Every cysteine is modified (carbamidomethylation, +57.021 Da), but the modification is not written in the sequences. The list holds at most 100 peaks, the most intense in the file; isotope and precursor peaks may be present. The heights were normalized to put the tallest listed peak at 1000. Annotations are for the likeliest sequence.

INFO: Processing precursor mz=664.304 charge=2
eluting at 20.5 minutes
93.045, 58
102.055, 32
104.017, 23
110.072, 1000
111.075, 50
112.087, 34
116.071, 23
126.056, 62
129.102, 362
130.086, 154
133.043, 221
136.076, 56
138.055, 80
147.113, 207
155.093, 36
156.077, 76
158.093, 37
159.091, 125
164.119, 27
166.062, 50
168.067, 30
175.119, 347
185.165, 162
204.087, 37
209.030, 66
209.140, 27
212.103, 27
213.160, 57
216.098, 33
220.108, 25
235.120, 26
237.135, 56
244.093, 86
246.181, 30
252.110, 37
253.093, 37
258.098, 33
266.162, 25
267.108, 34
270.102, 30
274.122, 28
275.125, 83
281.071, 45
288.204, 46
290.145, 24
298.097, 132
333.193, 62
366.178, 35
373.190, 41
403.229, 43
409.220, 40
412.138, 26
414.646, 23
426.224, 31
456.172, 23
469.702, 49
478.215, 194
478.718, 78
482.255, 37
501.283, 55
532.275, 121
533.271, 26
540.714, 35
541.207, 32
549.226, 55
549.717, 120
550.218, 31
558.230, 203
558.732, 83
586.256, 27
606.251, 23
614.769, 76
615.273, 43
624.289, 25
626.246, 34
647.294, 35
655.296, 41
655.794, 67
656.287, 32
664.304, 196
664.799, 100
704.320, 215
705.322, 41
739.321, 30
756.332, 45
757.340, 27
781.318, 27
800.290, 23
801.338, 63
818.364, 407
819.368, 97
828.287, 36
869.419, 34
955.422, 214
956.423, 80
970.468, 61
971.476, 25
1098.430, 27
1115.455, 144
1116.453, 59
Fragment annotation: y1 = 175.119; y2 = 290.145; y3 = 403.229; y4 = 532.275; y5 = 647.294; y6 = 704.320; y7 = 818.364; y8 = 955.422; y8²⁺ = 478.215; y9 = 1115.455; y9²⁺ = 558.230; y10²⁺ = 614.769; b2 = 213.160; b3 = 373.190; b5 = 624.289; y1-NH3 = 158.093; y7-NH3 = 801.338; y8-NH3²⁺ = 469.702; y9-NH3 = 1098.430; y9-H2O²⁺ = 549.226; y9-NH3²⁺ = 549.717; a2 = 185.165; prec-H2O²⁺ = 655.296; prec-NH3²⁺ = 655.794; prec²⁺ = 664.304; HN internal = 252.110; CH-CO internal = 270.102; LC internal = 274.122; CH internal = 298.097; CHN internal = 412.138; immonium E = 102.055; immonium H = 110.072; immonium R-NH3 = 112.087; immonium C(cam) = 133.043; immonium H+i = 111.075; y8²⁺+i = 478.718; y9-NH3²⁺+i = 550.218; y9²⁺+i = 558.732; y10²⁺+i = 615.273; y6+i = 705.322; y7+i = 819.368; y8+i = 956.423; y9+i = 1116.453
Peptide: VLCHNGDEIDR (prob. 0.99)
Mods: only the fixed ones; Formula: C53H86N18O20S; Theoretical neutral mass: 1326.5986 Da; Bonds covered: 10 of 10; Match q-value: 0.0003; Measured neutral mass: 1326.593 Da; Order not fixed by the main ion series: none

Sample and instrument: The sample under study is from Trichuris suis. Proteins were digested with trypsin. Note that the instrument was Q Exactive.